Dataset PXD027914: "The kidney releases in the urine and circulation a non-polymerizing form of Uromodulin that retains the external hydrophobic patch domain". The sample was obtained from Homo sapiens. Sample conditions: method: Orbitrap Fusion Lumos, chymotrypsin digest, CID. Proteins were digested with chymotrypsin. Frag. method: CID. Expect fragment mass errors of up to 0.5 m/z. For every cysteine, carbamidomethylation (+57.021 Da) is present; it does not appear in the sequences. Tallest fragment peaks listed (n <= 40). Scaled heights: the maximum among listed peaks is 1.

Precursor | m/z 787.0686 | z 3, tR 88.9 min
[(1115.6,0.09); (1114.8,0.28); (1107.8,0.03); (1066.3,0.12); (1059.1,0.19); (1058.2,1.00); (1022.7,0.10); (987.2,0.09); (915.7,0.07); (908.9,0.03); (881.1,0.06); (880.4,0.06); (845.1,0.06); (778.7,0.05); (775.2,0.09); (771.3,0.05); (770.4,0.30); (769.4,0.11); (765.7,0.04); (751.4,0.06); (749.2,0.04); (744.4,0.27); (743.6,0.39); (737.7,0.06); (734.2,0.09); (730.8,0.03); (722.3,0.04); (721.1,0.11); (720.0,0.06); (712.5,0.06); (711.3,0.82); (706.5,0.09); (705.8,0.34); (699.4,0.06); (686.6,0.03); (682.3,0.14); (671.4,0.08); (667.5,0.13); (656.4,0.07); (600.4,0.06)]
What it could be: {"DLPGFGNSAPSKEASTEAGRAALL": "99%"}
Chemical formula: C101H163N29O36 | Theoretical neutral mass: 2358.1816 Da | Cleavages seen: 10 of 23 | Protein match: Protein ABHD14A (ABHD14A, Q9BUJ0) | Species: Homo sapiens | Neutral mass: 2358.184 Da | Stretches of unproven order: D1-L2, P3-F5, G6-A14, S15-E17
Annotation: 600.4 = y6; 671.4 = y7; 682.3 = b21 3+; 686.6 = b14 2+; 705.8 = b22 3+; 711.3 = y22 3+; 721.1 = b15-H2O 2+; 743.6 = b23 3+; 770.4 = b8-H2O; 845.1 = b17 2+; 880.4 = b18 2+; 908.9 = b19 2+; 915.7 = y19 2+; 987.2 = b20 2+; 1022.7 = b21 2+; 1058.2 = b22 2+; 1066.3 = y22 2+; 1114.8 = b23 2+